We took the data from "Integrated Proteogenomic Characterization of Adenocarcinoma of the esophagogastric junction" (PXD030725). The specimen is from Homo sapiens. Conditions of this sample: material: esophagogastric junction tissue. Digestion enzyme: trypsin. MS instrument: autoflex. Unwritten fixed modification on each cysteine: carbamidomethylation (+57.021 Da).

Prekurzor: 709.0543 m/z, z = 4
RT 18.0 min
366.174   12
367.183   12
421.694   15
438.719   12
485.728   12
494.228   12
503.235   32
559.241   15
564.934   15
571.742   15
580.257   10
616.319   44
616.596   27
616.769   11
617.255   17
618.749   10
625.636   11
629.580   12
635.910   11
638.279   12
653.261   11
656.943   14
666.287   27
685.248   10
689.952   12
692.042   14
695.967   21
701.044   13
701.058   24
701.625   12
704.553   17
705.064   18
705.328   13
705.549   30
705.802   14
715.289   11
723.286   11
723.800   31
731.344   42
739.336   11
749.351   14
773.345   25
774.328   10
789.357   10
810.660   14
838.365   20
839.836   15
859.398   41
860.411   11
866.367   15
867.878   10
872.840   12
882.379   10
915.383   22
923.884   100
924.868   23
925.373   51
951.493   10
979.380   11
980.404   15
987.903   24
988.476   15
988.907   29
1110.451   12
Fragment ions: 666.287 [y10++], 723.800 [y11++ +D], 773.345 [y12++ +V], 866.367 [y14++ +GE], 923.884 [y15++ +N[Deamidated]], 987.903 [y16++ +Q], 701.625 [y17+++ +Q], 503.235 [b4], 616.319 [b5 +L], 731.344 [b6 +D], 366.174 [b6++], 859.398 [b7 +Q], 494.228 [b8++ +Q], 580.257 [b10++ +N[Deamidated]G], 617.255 [y4-H2O], 715.289 [y11-NH3++], 915.383 [y15-NH3++], 979.380 [y16-NH3++], 421.694 [b7-NH3++], 485.728 [b8-NH3++], 571.742 [b10-NH3++], 704.553 [p-H2O++++]
Proposed sequence: HHVELDQQN[Deamidated]GEVDGHTICQHCYR [probable, 90%]
Error: -7.5 ppm | Explained intensity: 46% | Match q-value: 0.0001 | Protein match: Pogo transposable element with ZNF domain (POGZ, Q7Z3K3) | Location: 515-537 | Species: Homo sapiens | Measured neutral mass: 2832.188 Da | Stretches of unproven order: H1-E4, G14-R23